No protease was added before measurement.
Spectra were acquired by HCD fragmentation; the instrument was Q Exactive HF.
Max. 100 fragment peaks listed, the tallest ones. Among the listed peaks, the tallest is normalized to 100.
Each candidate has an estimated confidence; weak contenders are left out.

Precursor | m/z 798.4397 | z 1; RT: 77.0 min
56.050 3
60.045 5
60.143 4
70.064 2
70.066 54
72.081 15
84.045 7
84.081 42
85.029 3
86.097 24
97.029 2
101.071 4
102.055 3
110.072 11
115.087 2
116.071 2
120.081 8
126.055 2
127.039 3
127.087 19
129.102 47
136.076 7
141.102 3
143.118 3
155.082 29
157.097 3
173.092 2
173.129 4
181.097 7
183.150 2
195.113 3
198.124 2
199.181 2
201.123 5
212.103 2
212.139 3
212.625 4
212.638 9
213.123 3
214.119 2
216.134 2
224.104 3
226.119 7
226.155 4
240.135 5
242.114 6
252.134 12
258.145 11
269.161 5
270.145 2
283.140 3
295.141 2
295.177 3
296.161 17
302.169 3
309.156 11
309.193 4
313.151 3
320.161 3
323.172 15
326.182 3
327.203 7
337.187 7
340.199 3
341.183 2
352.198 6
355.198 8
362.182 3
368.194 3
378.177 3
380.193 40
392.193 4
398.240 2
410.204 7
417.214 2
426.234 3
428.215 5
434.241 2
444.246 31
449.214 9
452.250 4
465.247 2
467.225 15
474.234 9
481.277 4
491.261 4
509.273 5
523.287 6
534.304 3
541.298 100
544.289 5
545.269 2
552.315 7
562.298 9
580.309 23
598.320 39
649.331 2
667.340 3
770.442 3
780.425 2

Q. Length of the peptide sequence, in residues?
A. Number of residues: 9.

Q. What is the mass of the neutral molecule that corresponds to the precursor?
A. That works out to 797.432 Da: (m/z − 1.00728) × 1.

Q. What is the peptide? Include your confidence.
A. SLGPPGASL
Estimated probability: 99%

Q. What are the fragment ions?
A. 60.045 a1 | 70.066 imm P | 86.097 imm L/I | 127.087 internal GP-CO | 155.082 internal GP | 173.129 a2 | 195.113 internal PP | 201.123 b2 | 226.119 internal PGA | 252.134 internal GPP | 258.145 b3 | 309.156 internal GPPG | 313.151 internal PGAS | 323.172 internal PPGA | 327.203 a4 | 337.187 b4-H2O | 355.198 b4 | 410.204 internal PPGAS | 426.234 y5-H2O | 434.241 b5-H2O | 444.246 y5 | 452.250 b5 | 481.277 a6 | 491.261 b6-H2O | 509.273 b6 | 523.287 y6-H2O | 541.298 y6 | 552.315 a7 | 562.298 b7-H2O | 580.309 b7 | 598.320 y7 | 649.331 b8-H2O | 667.340 b8 | 780.425 precursor-H2O

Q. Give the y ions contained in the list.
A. y5, y6 and y7.

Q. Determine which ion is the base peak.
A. m/z 541.298, ion y6, the last 6 residues (PPGASL), charge 1+.